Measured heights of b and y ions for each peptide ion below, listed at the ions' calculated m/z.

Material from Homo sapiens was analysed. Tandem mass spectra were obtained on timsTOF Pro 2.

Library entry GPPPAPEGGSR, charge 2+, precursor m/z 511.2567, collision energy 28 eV
646.320 (100) "b7"
867.432 (83) "y9"
420.224 (78) "b5"
505.237 (54) "y5"
770.379 (47) "y8"

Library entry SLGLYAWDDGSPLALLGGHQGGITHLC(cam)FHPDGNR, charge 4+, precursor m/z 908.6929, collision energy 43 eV
677.309 (100) "y11++"
1363.664 (82) "y26++"
258.145 (75) "b3"
626.786 (75) "y10++"
906.436 (74) "b8"
558.263 (72) "y5"
923.432 (70) "y16++"
1234.124 (70) "y23++"
461.210 (63) "y4"
854.902 (62) "y15++"
695.322 (61) "y6"
1036.995 (59) "y19++"
558.256 (56) "y9++"
371.229 (54) "b4"
1129.056 (49) "y21++"
1002.421 (43) "y8"
534.292 (39) "b5"
791.409 (39) "b7"
1093.537 (39) "y20++"
980.453 (38) "y18++"
605.329 (33) "b6"
790.873 (28) "y14++"
346.183 (27) "y3"
1306.151 (14) "y25++"

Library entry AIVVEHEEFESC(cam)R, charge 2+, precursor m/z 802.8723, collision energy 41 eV
698.293 (100) "y5"
1222.479 (86) "y9"
1093.437 (70) "y8"
827.335 (67) "y6"
778.409 (65) "b7"
956.378 (60) "y7"
422.182 (56) "y3"
1321.548 (34) "y10"
1183.563 (31) "b10"
551.224 (6) "y4"

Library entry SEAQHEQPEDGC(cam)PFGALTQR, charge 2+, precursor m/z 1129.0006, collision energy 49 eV
404.225 (100) "y3"
889.489 (72) "y8"
1447.663 (55) "y13"
553.237 (46) "b5"
810.338 (45) "b7"
645.368 (39) "y6"

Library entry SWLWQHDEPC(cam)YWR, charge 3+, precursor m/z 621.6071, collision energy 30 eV
795.351 (100) "y11++"
738.809 (69) "y10++"
645.770 (42) "y9++"
781.345 (38) "y5"
581.740 (36) "y8++"
387.203 (32) "b3"
573.282 (31) "b4"
274.119 (29) "b2"
888.391 (28) "y12++"
910.388 (26) "y6"
1025.415 (23) "y7"
670.280 (21) "b10++"
684.292 (17) "y4"
524.262 (16) "y3"
1162.474 (15) "y8"
1290.532 (7) "y9"

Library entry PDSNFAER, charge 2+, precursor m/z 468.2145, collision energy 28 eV
838.369 (100) "y7"
636.310 (76) "y5"
561.230 (59) "b5"
375.199 (57) "y3"
522.267 (51) "y4"
723.342 (31) "y6"
300.119 (5) "b3"